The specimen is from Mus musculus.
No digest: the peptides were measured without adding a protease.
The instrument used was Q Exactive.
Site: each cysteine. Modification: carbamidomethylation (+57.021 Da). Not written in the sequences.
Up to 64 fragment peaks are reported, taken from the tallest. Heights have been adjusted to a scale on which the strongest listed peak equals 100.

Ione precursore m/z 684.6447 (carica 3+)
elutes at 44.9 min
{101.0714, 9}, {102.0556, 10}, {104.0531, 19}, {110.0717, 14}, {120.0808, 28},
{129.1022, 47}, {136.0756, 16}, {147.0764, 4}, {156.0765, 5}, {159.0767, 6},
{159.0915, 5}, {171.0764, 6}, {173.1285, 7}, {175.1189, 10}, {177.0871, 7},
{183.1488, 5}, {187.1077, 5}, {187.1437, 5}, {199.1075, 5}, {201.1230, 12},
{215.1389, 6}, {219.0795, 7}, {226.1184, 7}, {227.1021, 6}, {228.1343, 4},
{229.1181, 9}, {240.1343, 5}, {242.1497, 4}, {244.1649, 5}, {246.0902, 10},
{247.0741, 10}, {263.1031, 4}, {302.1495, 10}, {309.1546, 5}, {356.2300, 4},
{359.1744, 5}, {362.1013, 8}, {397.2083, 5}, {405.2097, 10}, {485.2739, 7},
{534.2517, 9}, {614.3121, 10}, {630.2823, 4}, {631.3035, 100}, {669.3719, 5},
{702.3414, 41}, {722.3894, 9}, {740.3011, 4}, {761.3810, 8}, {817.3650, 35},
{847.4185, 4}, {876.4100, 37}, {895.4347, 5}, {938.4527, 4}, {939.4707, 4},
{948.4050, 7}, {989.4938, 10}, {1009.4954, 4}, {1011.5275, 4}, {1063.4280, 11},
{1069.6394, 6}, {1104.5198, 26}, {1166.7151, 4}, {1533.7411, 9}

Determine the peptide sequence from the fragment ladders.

The neutral mass of the precursor (m/z 684.6447, 3+) is 2050.912 Da.

y series, read from the C-terminus, beginning at water plus a proton (19.018):
y1 175.1189: +156.1011 = R
y3 405.2097: +230.0908 = possibly E + T, or M + V
y4 534.2517: +129.0420 = E
y5 631.3035: +97.0518 = P
y6 702.3414: +71.0379 = A
y7 817.3650: +115.0236 = D
y8 948.4050: +131.0400 = M
y9 1063.4280: +115.0230 = D
From the end of the y ladder to the whole peptide (MH+): 988.49 = a gap that this step does not resolve

b series, N-terminal end first, starting from the mass of a proton (1.007):
b(n) 356.2300: +355.2227 = a gap that this step does not resolve
b(n) 485.2739: +129.0439 = E
b(n) 614.3121: +129.0382 = E
b(n) 761.3810: +147.0689 = F
b(n) 876.4100: +115.0290 = D
b(n) 989.4938: +113.0838 = L/I
b(n) 1104.5198: +115.0260 = D

Sequence with mass gaps: {355.2227}EEFDLDMDAPE{230.0908}R. I and L are not distinguished.

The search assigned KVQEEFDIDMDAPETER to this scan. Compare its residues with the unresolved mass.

- KVQ: calculated 355.222, observed 355.2227
- TE: calculated 230.090, observed 230.0908
Total: 2050.915 Da calculated, 2050.912 Da from the precursor.

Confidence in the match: secure, 99%
Interpreted peaks:
- y1 +R, 175.1189
- y3 +TE, 405.2097
- y4 +E, 534.2517
- y5 +P, 631.3035
- y6 +A, 702.3414
- y7 +D, 817.3650
- y8 +M, 948.4050
- y9 +D, 1063.4280
- b3 +KVQ, 356.2300
- b4 +E, 485.2739
- b5 +E, 614.3121
- b6 +F, 761.3810
- b7 +D, 876.4100
- b8 +I, 989.4938
- b9 +D, 1104.5198
- int. PE-28, 199.1075
- int. DI-28, 201.1230
- int. DM-28, 219.0795
- int. PE, 227.1021
- int. VQ, 228.1343
- int. DI, 229.1181
- int. DM, 247.0741
- int. FD, 263.1031
- int. DMD, 362.1013
- imm Q, 101.0714
- imm E, 102.0556
- imm M, 104.0531
- imm F, 120.0808